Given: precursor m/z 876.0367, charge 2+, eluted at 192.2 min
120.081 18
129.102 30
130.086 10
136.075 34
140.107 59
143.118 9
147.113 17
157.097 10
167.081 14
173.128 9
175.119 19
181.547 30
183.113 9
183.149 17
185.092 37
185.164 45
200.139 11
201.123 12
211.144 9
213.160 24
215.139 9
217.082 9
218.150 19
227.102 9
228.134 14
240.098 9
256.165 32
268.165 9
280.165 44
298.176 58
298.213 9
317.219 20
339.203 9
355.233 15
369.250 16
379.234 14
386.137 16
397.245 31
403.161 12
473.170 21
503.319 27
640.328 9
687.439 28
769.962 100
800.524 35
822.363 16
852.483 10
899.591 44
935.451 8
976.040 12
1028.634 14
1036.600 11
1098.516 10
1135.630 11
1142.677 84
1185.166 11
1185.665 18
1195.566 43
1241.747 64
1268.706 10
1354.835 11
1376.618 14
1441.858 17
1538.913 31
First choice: VLPSIVNEVLK[+56.0262]SVVAK
Confidence in the match: 0.90
Modifications: propionylation on K11
Theoretical neutral mass: 1750.0604 Da
Precursor mass error: -0.9 ppm
Bonds covered: 13 of 15
From protein: Prohibitin-2 (PHB2, Q99623)
Observed mass: 1750.059 Da
Explained peaks:
  129.10 y(1)-H2O
  130.09 y(1)-NH3
  147.11 y(1)
  157.10 internal PS-CO
  167.08 internal PS-H2O
  183.15 internal LP-CO
  185.09 internal PS
  185.16 a(2)
  200.14 y(2)-H2O
  201.12 y(2)-NH3
  211.14 internal LP
  213.16 b(2)
  218.15 y(2)
  280.17 internal LPS-H2O
  298.18 internal LPS
  298.21 internal LK[+56.0262]
  317.22 y(3)
  369.25 a(4)
  379.23 b(4)-H2O
  397.25 b(4)
  503.32 y(5)
  640.33 internal PSIVNE
  687.44 y(6)
  769.96 y(14) 2+
  800.52 y(7)
  852.48 b(8)
  899.59 y(8)
  1028.63 y(9)
  1142.68 y(10)
  1241.75 y(11)
  1354.84 y(12)
  1441.86 y(13)
  1538.91 y(14)

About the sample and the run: Organisms in this study: Escherichia coli and Homo sapiens. Experimental condition: strain: A549; material: cells; treatment: 4% formaldehyde fixation; dose: 1 mM labeling reagent; time: 30 min labeling; medium: Ham's F-12K with 10% FBS. The sample was digested using trypsin. Data were collected with HCD fragmentation on Orbitrap Eclipse.